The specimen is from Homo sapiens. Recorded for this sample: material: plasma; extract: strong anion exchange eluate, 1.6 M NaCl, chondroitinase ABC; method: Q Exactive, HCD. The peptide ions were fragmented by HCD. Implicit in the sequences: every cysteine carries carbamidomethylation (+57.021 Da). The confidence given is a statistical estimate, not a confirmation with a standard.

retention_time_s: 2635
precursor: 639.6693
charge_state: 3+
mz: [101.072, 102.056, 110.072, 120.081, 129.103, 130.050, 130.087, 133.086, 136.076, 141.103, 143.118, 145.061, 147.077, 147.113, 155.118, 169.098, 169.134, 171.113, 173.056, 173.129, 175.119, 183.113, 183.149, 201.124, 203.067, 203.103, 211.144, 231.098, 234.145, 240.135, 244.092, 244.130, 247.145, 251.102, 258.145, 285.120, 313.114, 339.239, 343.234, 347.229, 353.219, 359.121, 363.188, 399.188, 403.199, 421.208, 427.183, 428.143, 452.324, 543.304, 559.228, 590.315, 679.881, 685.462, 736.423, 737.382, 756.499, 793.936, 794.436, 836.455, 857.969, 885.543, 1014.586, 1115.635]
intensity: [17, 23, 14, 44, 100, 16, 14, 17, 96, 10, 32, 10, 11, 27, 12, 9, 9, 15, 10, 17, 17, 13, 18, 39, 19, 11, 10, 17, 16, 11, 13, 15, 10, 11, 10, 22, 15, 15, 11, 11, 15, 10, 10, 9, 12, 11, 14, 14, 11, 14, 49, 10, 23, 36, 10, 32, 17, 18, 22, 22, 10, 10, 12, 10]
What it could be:
* SN[Deamidated]GADLSGVTEEAPLKLSK	99%
PTMs: deamidation on N2 | Molecular formula: C81H137N21O32 | Monoisotopic mass: 1915.9739 Da | Mass error: +6.4 ppm | Matched intensity: 43% | Protein match: Alpha-1-antitrypsin (SERPINA1, P01009) | Position in protein: 337-355 | Neutral mass: 1915.986 Da | Residues the ladder does not order: S1-N2, G3-A4, S7-V9, P14-K16
Peak assignments: 129.103: y1-18 | 685.462: y6 | 147.113: y1 | 679.881: y13^2+ | 102.056: Imm-E | 794.436: y15^2+ isotope | 203.067: b2 | 793.936: y15^2+ | 756.499: y7 | 234.145: y2 | 339.239: internal PLK | 244.130: internal SGV | 313.114: b4-18 | 427.183: internal EEAP | 428.143: b5-18 | 130.087: y1-17 | 244.092: internal N[Deamidated]GA | 1014.586: y9 | 347.229: y3 | 452.324: internal PLKL | 343.234: y6^2+ | 240.135: internal LSG-18 | 885.543: y8 | 1115.635: y10 | 359.121: internal N[Deamidated]GAD | 736.423: y14^2+ | 857.969: y17^2+ | 258.145: internal LSG